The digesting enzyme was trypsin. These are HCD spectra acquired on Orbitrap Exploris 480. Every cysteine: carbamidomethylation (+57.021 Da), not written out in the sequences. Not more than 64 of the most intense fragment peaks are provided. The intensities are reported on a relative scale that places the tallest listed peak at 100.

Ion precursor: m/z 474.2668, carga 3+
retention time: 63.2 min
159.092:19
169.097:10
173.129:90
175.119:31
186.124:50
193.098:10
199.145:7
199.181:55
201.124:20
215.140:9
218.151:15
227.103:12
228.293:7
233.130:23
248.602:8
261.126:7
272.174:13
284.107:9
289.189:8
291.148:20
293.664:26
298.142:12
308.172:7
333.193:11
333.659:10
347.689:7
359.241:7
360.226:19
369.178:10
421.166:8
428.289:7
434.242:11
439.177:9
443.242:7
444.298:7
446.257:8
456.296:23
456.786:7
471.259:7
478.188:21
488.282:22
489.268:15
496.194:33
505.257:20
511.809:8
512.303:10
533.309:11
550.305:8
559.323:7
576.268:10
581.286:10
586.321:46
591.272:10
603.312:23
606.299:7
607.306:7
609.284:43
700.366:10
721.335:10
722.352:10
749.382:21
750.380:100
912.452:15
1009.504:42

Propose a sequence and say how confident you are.
LIGKPYSEVTWK
Assignment confidence: 99%

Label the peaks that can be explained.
{"159.092": "Imm-W", "199.181": "a2", "333.193": "y2", "434.242": "y3", "505.257": "y8^2", "533.309": "y4", "749.382": "y6", "912.452": "y7", "1009.504": "y8"}

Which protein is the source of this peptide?
Ig-like domain-containing protein (A0A8R2M3H5), residues 253 to 264; the same sequence is also encoded elsewhere (other genes: 1).

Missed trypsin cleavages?
No missed sites.

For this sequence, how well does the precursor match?
The m/z should be 474.2660 in theory, so the error is +1.7 ppm.

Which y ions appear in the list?
y2, y3, y4, y6, y7 and y8.